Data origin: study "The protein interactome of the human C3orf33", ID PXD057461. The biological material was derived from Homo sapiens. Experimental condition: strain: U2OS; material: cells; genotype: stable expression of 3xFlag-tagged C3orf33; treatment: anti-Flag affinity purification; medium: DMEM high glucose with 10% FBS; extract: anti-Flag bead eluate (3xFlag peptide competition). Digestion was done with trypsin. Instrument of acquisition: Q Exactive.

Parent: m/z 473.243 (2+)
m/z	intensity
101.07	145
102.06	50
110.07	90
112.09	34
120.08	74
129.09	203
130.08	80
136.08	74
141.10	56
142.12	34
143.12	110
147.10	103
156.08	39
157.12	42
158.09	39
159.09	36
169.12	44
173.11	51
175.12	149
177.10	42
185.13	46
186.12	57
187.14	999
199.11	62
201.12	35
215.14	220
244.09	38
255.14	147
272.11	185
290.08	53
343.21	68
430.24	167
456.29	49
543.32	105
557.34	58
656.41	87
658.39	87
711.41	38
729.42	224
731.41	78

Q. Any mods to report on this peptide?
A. Yes; carbamidomethylation on C2.

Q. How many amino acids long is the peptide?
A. Residues: 8.

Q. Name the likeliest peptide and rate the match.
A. EC[Carbamidomethyl]LLSAPR - 0.99

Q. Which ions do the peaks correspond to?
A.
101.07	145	unknown
102.06	50	a1
110.07	90	unknown
112.09	34	R-NH3 immonium
120.08	74	unknown
129.09	203	unknown
130.08	80	unknown
136.08	74	unknown
141.10	56	unknown
142.12	34	unknown
143.12	110	unknown
147.10	103	unknown
156.08	39	unknown
157.12	42	unknown
158.09	39	y1-NH3
159.09	36	unknown
169.12	44	unknown
173.11	51	unknown
175.12	149	y1
177.10	42	unknown
185.13	46	unknown
186.12	57	unknown
187.14	999	unknown
199.11	62	unknown
201.12	35	unknown
215.14	220	unknown
244.09	38	unknown
255.14	147	y2-NH3
272.11	185	unknown
290.08	53	b2
343.21	68	y3
430.24	167	y4
456.29	49	unknown
543.32	105	y5
557.34	58	unknown
656.41	87	y6
658.39	87	unknown
711.41	38	unknown
729.42	224	unknown
731.41	78	unknown